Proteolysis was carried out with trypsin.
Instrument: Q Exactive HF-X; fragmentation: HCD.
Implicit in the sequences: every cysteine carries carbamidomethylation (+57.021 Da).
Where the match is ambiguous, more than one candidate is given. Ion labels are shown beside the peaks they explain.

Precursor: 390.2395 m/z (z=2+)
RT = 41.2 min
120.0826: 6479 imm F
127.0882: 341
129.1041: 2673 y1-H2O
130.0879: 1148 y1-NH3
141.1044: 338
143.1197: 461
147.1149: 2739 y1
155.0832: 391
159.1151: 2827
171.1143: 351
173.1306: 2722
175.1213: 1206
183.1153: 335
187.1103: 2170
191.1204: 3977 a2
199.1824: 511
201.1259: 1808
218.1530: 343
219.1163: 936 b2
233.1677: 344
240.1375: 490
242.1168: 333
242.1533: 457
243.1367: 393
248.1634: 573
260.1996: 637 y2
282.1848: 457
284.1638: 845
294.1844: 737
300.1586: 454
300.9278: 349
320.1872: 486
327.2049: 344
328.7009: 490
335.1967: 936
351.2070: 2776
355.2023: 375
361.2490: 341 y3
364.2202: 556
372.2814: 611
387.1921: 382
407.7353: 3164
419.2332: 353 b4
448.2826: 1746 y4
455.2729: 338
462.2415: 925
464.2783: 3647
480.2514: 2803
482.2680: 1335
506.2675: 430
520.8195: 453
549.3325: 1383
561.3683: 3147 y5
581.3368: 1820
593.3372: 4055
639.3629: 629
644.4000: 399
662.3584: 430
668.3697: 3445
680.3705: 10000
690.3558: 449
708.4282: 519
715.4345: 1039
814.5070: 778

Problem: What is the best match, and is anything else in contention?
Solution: AFISTIK 0.90
Probably co-isolated: VSIEGFK/2 at m/z 390.22, with b2 187.11, y2 294.18, y3 351.21, y4 480.25, y5 593.34, y6 680.37